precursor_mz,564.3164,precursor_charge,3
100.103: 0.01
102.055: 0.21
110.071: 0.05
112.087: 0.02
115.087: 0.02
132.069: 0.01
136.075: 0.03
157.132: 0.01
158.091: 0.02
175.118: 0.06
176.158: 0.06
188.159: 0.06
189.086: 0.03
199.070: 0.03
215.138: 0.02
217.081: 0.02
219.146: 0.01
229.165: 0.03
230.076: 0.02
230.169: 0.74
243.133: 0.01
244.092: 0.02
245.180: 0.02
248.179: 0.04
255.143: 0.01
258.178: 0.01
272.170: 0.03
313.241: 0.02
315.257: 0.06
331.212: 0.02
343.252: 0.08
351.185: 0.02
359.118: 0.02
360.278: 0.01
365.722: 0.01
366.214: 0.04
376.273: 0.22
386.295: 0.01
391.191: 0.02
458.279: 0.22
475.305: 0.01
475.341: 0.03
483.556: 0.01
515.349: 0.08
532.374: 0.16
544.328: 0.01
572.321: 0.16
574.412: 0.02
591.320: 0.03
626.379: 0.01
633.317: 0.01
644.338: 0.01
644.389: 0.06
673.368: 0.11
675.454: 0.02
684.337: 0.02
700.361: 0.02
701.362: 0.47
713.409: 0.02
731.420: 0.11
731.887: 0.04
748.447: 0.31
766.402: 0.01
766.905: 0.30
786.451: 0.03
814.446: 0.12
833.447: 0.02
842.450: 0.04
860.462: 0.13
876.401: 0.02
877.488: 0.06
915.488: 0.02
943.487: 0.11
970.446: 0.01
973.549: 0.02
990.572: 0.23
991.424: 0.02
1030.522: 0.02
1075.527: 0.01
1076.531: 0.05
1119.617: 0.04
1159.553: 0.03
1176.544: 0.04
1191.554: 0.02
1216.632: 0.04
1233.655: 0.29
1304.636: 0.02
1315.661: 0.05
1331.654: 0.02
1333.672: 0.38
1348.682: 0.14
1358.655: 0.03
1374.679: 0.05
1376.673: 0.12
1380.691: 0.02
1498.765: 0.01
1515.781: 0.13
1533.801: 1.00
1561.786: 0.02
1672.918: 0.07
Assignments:
376.273	y1
532.374	y2
331.212	y3 2+
748.447	y4
877.488	y5
990.572	y6
1119.617	y7
1233.655	y8
1348.682	y9
343.252	b1
458.279	b2
572.321	b3
701.362	b4
814.446	b5
943.487	b6
1030.522	b7
1159.553	b8
1315.661	b9
515.349	y2-NH3
258.178	y2-NH3 2+
644.389	y3-NH3
731.420	y4-NH3
365.722	y4-H2O 2+
366.214	y4-NH3 2+
860.462	y5-NH3
973.549	y6-NH3
1216.632	y8-NH3
1331.654	y9-NH3
684.337	b4-NH3
315.257	a1
544.328	a3
673.368	a4
786.451	a5
915.488	a6
189.086	int ES-CO
199.070	int ES-H2O
215.138	int EI-CO
217.081	int ES
230.076	int DN
243.133	int EI
244.092	int NE
359.118	int DNE
102.055	immonium E
112.087	immonium R-NH3
230.169	whole tag
Possible identities:
  [+229.1629]-LDNEIESERK[+229.1629], 99%
Molecular formula: C66[13C]8H125N17[15N]2O25; Calculated monoisotopic mass: 1689.9303 Da; Cleavages seen: 9 of 9; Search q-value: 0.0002; Measured neutral mass: 1689.927 Da

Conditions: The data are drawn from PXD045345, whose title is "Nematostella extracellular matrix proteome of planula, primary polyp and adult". Sample origin: Nematostella vectensis. The sample: material: decellularized mesoglea (extracellular matrix). The enzyme used for digestion was trypsin. Spectra from Q Exactive.